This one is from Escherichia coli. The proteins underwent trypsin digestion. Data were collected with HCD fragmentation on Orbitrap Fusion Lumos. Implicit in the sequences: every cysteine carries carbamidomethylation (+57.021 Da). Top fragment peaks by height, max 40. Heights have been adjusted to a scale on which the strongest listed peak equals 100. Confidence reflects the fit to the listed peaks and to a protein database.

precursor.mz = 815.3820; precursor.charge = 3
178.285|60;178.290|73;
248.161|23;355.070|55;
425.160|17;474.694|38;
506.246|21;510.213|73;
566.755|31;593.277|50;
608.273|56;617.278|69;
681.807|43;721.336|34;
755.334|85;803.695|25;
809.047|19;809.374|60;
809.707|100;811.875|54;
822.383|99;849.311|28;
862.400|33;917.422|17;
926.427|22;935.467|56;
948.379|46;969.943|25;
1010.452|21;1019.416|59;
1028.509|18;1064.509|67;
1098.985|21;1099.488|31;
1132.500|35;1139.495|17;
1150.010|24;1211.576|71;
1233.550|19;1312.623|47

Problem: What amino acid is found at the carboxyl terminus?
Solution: That is lysine (K).

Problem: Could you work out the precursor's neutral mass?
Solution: 2443.124 Da [(m/z − 1.00728) × 3].

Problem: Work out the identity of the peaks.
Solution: 248.161: y2 +TK, 506.246: y4 +EE, 593.277: y5 +S, 721.336: y6 +Q, 822.383: y7 +T, 935.467: y8 +L, 1064.509: y9 +E, 1211.576: y10 +F, 1312.623: y11 +T, 849.311: b8, 425.160: b8++, 948.379: b9 +V, 474.694: b9++, 1019.416: b10 +A, 510.213: b10++, 1132.500: b11 +L, 566.755: b11++, 1233.550: b12 +T, 617.278: b12++, 755.334: b14++ +FE, 811.875: b15++ +L, 862.400: b16++ +T, 926.427: b17++ +Q, 969.943: b18++ +S, 1098.985: b20++ +EE, 608.273: b12-H2O++, 681.807: b13-H2O++, 917.422: b17-H2O++, 809.374: prec-H2O+++, 809.707: prec-NH3+++, 1099.488: b20++ iso1

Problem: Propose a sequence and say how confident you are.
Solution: SHHEDADGVALTFELTQSEETK
How sure: secure, 99%
Also possible: -